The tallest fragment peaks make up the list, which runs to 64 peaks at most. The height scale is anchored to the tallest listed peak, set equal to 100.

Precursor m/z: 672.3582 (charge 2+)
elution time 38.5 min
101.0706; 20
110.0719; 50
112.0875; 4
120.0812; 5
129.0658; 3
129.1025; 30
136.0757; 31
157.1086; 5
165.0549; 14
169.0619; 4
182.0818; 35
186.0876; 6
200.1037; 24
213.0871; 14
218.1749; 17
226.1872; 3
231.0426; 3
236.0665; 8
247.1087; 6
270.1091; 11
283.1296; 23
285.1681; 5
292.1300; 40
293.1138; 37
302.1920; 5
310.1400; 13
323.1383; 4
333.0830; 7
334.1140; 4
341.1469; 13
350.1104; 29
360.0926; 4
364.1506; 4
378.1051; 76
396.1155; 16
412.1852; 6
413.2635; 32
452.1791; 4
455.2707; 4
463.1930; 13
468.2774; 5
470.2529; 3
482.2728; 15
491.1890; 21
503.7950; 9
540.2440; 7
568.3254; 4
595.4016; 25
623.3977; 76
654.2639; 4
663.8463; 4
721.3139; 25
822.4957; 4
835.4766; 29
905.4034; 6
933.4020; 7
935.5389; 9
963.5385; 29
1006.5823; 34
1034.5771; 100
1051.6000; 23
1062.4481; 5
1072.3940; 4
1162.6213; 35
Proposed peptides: {"RQKPLPDGAAQY": "confident"}
PTMs: none
Formula: C59H94N18O18
Calculated mass: 1342.6993 Da
Mass error: +1.9 ppm
Protein match: WD and tetratricopeptide repeats protein 1 (WDTC1, Q8N5D0)
Taxon: Homo sapiens
Fragment matches: 182.0818 y1, 310.1400 y2, 721.3139 y7, 285.1681 b2, 413.2635 b3, 623.3977 b5, 835.4766 b7, 963.5385 b9, 482.2728 b9++, 1034.5771 b10, 1162.6213 b11, 292.1300 y2-H2O, 293.1138 y2-NH3, 364.1506 y3-NH3, 595.4016 a5, 935.5389 a9, 1006.5823 a10, 663.8463 precursor-NH3++, 129.0658 int. GA, 200.1037 int. AQ, 213.0871 int. PD, 270.1091 int. PDG, 341.1469 int. PDGA, 412.1852 int. PDGAA, 540.2440 int. PDGAAQ, 101.0706 immonium Q, 112.0875 immonium R-NH3, 136.0757 immonium Y

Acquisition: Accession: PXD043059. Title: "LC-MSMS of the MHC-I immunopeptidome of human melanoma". Species sampled: Homo sapiens. Recorded for this sample: extract: MHC class I immunoprecipitated peptides. The peptides went into the measurement without being digested by a protease. Acquired on orbitrap.